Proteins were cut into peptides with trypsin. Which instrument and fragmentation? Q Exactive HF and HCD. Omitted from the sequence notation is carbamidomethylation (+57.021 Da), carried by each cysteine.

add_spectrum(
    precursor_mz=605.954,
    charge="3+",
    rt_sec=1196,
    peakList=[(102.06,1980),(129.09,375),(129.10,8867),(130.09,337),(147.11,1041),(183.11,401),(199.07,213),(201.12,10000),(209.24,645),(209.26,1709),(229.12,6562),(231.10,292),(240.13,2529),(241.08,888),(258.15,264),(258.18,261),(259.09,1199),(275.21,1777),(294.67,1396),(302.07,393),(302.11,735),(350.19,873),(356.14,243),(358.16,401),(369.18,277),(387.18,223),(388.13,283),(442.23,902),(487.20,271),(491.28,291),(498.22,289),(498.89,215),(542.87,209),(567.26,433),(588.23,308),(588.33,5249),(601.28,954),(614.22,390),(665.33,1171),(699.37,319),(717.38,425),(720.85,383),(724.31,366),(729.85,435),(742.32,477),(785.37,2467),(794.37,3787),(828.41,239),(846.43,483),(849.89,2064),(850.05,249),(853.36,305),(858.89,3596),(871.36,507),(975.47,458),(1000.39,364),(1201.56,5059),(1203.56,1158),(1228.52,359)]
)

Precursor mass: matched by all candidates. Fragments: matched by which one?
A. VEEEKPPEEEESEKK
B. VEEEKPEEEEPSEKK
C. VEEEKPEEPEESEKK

(B)
In terms of matched b and y ions, the counts are 12 for A, 18 for B and 14 for C.

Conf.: firm, 99%
Ion assignments:
147.11	y1+
275.21	y2+
491.28	y4+
588.33	y5+
294.67	y5++
717.38	y6+
846.43	y7+
975.47	y8+
1201.56	y10+
601.28	y10++
665.33	y11++
729.85	y12++
794.37	y13++
858.89	y14++
229.12	b2+
358.16	b3+
487.20	b4+
1228.52	b10+
129.10	y1-H2O+
130.09	y1-NH3+
258.18	y2-NH3+
699.37	y6-H2O+
350.19	y6-H2O++
828.41	y7-H2O+
720.85	y12-H2O++
785.37	y13-H2O++
849.89	y14-H2O++
201.12	a2+
231.10	int(EE-CO)
240.13	int(EK-H2O)
241.08	int(EE-H2O)
258.15	int(EK)
259.09	int(EE)
356.14	int(PEE)
388.13	int(EEE)
102.06	imm(E)